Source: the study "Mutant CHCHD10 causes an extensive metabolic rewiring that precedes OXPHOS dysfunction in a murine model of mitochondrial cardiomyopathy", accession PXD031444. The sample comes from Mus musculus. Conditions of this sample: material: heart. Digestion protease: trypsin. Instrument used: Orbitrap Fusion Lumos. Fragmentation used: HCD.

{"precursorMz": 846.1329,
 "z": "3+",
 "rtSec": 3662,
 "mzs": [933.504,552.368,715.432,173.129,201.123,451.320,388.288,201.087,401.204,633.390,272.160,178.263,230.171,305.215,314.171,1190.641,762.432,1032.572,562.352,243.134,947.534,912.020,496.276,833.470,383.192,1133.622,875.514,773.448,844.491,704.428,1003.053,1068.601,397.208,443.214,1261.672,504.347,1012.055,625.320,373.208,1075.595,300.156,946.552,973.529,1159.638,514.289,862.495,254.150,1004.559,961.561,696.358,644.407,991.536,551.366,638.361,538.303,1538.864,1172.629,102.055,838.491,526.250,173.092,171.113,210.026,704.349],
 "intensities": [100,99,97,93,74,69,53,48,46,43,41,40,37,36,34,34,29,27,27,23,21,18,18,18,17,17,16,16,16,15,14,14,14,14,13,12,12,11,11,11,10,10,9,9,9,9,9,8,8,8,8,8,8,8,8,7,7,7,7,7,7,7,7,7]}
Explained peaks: {"102.055": "imm(E)", "171.113": "int VA", "173.092": "int AE-CO", "173.129": "a2", "201.087": "int AE", "201.123": "b2", "243.134": "int EL", "254.150": "b3-H2O", "272.160": "b3", "300.156": "int VAE", "305.215": "whole tag", "314.171": "int AEL", "373.208": "a4", "383.192": "b4-H2O", "401.204": "b4", "443.214": "int AELE", "451.320": "y1", "496.276": "b5-H2O", "504.347": "int K[TMTpro]A", "514.289": "b5", "552.368": "y2", "562.352": "int EK[TMTpro]", "625.320": "b6-H2O", "633.390": "int AEK[TMTpro]", "638.361": "b9++", "696.358": "b7-H2O", "704.428": "int AEK[TMTpro]A", "715.432": "y3", "762.432": "int EAEK[TMTpro]", "838.491": "y10-H2O++", "912.020": "y11++", "933.504": "y5", "947.534": "y12++", "1003.053": "y13-H2O++", "1012.055": "y13++", "1032.572": "y6", "1068.601": "y14++", "1133.622": "y7", "1159.638": "y16-H2O++", "1172.629": "y8-H2O", "1190.641": "y8", "1261.672": "y9"}
Rank 1: TVAELEAEK[TMTpro]AGTVSMYTK[TMTpro] (confidence 99%)
Monoisotopic mass: 2535.3751 Da
Error: +0.7 ppm
Intensity explained: 79%
Bonds covered: 14 of 17
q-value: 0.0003
From protein: NAD(P) transhydrogenase, mitochondrial (Nnt, Q61941)
Location: 454-471
Taxon: Mus musculus
Precursor neutral mass: 2535.377 Da